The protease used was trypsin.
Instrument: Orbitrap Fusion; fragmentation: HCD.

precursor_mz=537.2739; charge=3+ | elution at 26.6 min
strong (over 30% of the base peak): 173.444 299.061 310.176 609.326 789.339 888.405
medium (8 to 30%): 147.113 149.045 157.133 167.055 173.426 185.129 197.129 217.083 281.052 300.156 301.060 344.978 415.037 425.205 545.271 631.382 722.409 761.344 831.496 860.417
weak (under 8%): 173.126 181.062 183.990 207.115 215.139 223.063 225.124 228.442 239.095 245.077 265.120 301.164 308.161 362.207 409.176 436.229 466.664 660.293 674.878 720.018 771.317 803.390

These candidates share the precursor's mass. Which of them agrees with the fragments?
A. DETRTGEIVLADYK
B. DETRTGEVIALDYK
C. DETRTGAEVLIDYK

B.

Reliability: 0.99
Interpreted peaks:
y1: 147.113
y2: 310.176
y3: 425.205
y5: 609.326
y6: 722.409
b2: 245.077
b6: 660.293
b7: 789.339
b8: 888.405
a2: 217.083
a7: 761.344
a8: 860.417
internal-IA-CO: 157.133
internal-IA: 185.129
internal-ALD: 300.156